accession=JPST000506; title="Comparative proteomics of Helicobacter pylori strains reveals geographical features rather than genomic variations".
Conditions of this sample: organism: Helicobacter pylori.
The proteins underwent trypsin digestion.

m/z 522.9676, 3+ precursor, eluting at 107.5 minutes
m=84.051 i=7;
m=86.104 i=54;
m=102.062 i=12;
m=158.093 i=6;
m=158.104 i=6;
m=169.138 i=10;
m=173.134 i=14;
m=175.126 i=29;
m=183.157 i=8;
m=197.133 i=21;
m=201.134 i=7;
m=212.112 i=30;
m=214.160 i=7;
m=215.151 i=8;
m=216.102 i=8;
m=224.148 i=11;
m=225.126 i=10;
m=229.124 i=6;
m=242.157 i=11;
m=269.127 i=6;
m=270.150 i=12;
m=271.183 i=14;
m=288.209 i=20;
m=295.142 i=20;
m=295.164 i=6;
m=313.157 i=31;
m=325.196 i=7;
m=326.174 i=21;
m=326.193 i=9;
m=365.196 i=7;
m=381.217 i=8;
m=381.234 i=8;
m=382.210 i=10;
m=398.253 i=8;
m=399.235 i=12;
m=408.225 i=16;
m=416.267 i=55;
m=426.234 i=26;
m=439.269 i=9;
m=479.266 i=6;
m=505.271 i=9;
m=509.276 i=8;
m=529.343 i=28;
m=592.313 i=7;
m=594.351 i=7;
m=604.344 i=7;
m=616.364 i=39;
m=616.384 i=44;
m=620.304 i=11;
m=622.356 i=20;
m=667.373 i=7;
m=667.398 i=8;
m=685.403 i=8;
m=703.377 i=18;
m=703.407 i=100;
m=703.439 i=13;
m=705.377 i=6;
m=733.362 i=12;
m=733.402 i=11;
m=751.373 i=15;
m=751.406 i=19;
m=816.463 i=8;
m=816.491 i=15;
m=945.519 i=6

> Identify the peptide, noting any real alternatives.
1. LPNTPVELSSIQLR	secure

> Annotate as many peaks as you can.
288.209,y2
416.267,y3
529.343,y4
616.384,y5
703.407,y6
816.491,y7
945.519,y8
325.196,b3
426.234,b4
622.356,b6
751.406,b7
158.093,y1-NH3
271.183,y2-NH3
398.253,y3-H2O
399.235,y3-NH3
685.403,y6-H2O
408.225,b4-H2O
505.271,b5-H2O
604.344,b6-H2O
733.402,b7-H2O
216.102,internal NT
326.174,internal PVE
509.276,internal PNTPV

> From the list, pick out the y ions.
y2, y3, y4, y5, y6, y7 and y8.